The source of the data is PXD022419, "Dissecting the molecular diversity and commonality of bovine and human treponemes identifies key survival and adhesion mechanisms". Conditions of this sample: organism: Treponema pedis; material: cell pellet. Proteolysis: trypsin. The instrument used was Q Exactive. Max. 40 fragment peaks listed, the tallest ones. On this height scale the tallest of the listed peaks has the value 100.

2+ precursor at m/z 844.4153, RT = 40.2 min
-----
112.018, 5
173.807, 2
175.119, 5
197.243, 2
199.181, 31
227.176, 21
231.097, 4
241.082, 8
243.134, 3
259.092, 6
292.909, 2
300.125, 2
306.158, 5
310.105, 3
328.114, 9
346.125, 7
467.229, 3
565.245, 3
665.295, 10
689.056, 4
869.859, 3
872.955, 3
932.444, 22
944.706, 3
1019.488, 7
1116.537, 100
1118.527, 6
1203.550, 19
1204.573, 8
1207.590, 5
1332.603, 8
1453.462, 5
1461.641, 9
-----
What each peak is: 175.119 = y1 +R | 306.158 = y2 +M | 665.295 = y5 +TEE | 932.444 = y8 +PAV | 1019.488 = y9 +S | 1116.537 = y10 +P | 1203.550 = y11 +S | 1332.603 = y12 +E | 1461.641 = y13 +E | 227.176 = b2 +LI | 199.181 = a2 | 231.097 = internal-TE | 241.082 = internal-EE-H2O | 243.134 = internal-IE | 259.092 = internal-EE | 328.114 = internal-EES-H2O | 346.125 = internal-EES
Sequence: LIEESPSPAVTEEMR
Confidence in the match: 0.99
Close rivals: -
Monoisotopic mass: 1686.8135 Da
Share of listed intensity explained: 82%
Precursor neutral mass: 1686.816 Da
Order not shown by the fragments: P8-V10, T11-E13